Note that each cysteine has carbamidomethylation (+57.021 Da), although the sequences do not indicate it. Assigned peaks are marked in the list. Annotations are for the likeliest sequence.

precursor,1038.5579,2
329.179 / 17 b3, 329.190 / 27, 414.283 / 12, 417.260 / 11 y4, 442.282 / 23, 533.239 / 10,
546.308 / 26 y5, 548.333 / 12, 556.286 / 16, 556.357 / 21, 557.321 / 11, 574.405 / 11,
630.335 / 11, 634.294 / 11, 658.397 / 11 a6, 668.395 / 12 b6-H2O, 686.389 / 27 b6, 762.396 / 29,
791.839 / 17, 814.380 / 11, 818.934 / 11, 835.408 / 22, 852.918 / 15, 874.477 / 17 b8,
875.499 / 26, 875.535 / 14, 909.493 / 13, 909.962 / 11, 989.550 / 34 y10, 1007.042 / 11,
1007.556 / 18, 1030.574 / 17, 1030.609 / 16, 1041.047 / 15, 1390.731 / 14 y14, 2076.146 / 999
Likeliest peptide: NTLLIMTSNVGSSVIEKGGR (good, 90%)
Chemical formula: C87H154N26O30S | Theoretical neutral mass: 2075.1045 Da | Precursor error: -1.6 ppm | Share of listed intensity explained: 11% | Residues whose order the peaks leave open: N1-L3, L4-M6, T7-S8, N9-V10, G11-I15, K17-R20

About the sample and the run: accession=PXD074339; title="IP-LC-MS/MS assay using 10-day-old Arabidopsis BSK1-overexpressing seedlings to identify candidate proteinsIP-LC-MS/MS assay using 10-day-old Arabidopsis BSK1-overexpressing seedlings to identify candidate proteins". The sample comes from Arabidopsis thaliana. The study seeks proteins that interact with the kinase BSK1 in Arabidopsis. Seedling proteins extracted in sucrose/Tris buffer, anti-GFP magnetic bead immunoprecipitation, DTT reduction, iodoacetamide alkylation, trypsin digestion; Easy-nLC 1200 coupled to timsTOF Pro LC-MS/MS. Sample conditions: material: seedlings; time: 10 days; extract: anti-GFP immunoprecipitation. The sample was digested using trypsin. Recorded with CID fragmentation (instrument: timsTOF Pro).